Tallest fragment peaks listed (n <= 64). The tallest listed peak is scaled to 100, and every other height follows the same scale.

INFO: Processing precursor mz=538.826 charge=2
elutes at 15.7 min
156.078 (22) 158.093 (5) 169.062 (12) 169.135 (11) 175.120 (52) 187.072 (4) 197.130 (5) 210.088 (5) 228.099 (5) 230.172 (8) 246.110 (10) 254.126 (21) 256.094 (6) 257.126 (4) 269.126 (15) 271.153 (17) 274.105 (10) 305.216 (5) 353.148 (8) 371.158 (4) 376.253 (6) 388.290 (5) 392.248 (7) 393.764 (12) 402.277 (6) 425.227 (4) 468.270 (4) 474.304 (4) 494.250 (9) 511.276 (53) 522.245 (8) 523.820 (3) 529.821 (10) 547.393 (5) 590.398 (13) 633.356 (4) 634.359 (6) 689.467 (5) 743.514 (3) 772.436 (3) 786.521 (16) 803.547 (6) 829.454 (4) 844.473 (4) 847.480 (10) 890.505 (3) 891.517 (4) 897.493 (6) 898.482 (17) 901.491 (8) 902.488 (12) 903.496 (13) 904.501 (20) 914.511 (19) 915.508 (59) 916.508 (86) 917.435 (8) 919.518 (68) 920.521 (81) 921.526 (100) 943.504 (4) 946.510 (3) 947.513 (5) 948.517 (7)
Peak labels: 175.120 (y1 +R); 803.547 (y4 +PVK[+304.2071]); 402.277 (y4 2+); 474.304 (y6 2+ +GS); 187.072 (b2 +[+42.0106]-SG); 274.105 (b3 +S); 371.158 (b4 +P); 158.093 (y1-NH3); 590.398 (y2-NH3); 689.467 (y3-NH3); 786.521 (y4-NH3); 393.764 (y4-NH3 2+); 169.062 (b2-H2O); 256.094 (b3-H2O); 353.148 (b4-H2O); 246.110 (a3); 529.821 (p-H2O 2+); 305.216 (intact tag)
Rank 1: [+42.0106]-SGSPVK[+304.2071]R
Conf.: confident, 98%
Molecular formula: C40[13C]7H82N12[15N]2O14; Monoisotopic mass: 1075.6310 Da; Matched intensity: 20%; Source protein: Transaldolase (Taldo1, Q93092); Position in protein: 2-8; Taxon: Mus musculus; Observed mass: 1075.637 Da; Stretches of unproven order: V5-K6

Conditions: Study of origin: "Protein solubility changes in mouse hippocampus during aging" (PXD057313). The sample derives from Mus musculus. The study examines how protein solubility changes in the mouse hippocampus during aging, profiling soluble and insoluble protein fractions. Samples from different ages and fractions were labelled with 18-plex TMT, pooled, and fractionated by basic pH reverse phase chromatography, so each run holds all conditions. Sample details: run type: fraction series; material: hippocampus; fraction: 27. Proteins were subjected to digestion with trypsin. Fragment spectra were generated by HCD and measured on Orbitrap Exploris 480.